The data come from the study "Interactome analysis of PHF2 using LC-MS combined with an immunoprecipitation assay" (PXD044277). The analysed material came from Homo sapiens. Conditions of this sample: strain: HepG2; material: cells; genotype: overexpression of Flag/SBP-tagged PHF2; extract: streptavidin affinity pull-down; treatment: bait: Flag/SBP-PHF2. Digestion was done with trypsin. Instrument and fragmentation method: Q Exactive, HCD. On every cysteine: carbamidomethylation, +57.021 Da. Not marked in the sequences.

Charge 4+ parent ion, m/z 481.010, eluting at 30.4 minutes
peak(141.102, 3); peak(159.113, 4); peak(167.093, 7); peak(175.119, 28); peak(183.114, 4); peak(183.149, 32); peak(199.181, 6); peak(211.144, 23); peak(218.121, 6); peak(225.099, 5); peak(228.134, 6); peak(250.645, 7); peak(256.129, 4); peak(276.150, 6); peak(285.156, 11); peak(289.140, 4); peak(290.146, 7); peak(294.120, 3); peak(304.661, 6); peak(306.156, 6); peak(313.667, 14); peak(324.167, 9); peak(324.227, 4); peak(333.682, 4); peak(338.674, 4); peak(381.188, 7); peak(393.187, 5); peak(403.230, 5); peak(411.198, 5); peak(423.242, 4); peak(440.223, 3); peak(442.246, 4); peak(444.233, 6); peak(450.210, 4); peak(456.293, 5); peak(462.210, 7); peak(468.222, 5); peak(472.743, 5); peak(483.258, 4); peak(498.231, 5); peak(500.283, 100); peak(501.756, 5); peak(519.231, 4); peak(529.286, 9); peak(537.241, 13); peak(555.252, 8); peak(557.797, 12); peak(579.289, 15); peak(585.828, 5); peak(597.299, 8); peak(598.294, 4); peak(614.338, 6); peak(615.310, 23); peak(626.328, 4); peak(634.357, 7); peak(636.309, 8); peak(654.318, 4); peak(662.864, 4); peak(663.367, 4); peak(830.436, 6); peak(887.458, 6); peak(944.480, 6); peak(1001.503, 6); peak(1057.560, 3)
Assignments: none made
Candidate: none found
Observed mass: 1920.011 Da